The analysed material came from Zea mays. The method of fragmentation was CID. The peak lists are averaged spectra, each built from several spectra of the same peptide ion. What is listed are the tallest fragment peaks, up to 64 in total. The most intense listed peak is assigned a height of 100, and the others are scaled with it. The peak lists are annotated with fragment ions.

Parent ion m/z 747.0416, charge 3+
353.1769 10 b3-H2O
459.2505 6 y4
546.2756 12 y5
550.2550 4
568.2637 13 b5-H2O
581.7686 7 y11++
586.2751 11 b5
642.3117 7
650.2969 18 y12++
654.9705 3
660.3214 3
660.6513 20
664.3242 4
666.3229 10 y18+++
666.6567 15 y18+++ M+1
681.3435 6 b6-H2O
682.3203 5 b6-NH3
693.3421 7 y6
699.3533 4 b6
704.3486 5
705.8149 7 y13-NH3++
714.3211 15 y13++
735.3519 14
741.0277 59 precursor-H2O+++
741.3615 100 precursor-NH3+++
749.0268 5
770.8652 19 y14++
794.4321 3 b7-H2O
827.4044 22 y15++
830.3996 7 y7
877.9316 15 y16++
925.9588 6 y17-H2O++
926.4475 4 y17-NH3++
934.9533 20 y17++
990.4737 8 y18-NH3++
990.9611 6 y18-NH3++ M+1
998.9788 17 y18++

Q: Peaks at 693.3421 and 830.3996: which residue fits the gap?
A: Measured gap 137.0575 versus residue mass 137.0589: a match to histidine (H).

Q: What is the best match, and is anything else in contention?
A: {"ELQNTLIQHGSSTHFSPQSK": 0.99}